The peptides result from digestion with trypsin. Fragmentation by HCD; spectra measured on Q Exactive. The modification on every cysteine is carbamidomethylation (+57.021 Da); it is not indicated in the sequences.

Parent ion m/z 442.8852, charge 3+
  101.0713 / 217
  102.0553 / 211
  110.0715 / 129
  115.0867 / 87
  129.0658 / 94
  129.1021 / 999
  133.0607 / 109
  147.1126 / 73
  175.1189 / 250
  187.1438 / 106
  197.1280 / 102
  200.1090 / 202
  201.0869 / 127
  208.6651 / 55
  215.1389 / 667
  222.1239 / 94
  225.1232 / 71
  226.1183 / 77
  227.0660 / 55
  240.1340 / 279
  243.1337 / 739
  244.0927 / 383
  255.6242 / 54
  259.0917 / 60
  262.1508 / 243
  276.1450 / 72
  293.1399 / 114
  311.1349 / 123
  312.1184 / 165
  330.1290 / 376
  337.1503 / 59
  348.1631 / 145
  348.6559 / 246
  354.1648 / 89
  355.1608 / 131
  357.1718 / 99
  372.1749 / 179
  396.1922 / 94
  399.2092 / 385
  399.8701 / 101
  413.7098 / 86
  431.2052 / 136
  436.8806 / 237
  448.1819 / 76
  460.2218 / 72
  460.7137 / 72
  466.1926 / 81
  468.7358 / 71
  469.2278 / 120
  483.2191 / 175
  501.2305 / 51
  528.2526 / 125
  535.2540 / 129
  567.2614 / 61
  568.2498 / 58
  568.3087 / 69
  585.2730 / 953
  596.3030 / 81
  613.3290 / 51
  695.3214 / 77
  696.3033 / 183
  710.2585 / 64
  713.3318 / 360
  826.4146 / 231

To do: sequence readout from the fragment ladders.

The precursor has m/z 442.8852 and charge 3+, which gives a neutral mass of 1325.634 Da.

For the y series, read from the C-terminus and start from water plus a proton (19.018):
y1 175.1189: +156.1011 = R
y2 262.1508: +87.0319 = S
y3 399.2092: +137.0584 = H
y4 528.2526: +129.0434 = E
y5 585.2730: +57.0204 = G
y6 713.3318: +128.0588 = Q
y7 826.4146: +113.0828 = L/I
From the last y ion to the intact peptide (MH+): 500.23 = residues left unassigned

Putting the steps together: [gap 500.23]LQGEHSR. This is not a full sequence. L stands for leucine or isoleucine, which have the same mass.

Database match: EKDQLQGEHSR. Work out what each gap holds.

500.23 = EKDQ (calculated 500.223)
The peptide's calculated mass is 1325.632 Da.

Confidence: 99%
Peak annotations:
  585.2730 y5
  399.2092 y3
  244.0927 DQ internal
  713.3318 y6
  240.1340 b2-18
  175.1189 y1
  348.6559 y6-17^2+
  262.1508 y2
  436.8806 precursor-18^3+
  826.4146 y7
  101.0713 imm. Q
  102.0553 a1
  200.1090 y3^2+
  696.3033 y6-17
  483.2191 b4-18
  348.1631 y6-18^2+
  355.1608 b3-18
  110.0715 imm. H
  535.2540 y9^2+
  528.2526 y4
  469.2278 y8-17^2+
  293.1399 y5^2+
  399.8701 y10^3+
  357.1718 y6^2+
  413.7098 y7^2+
  596.3030 b5-18
  695.3214 y6-18
  468.7358 y8-18^2+
  567.2614 y5-18
  568.2498 y5-17
  255.6242 y4-18^2+
  501.2305 b4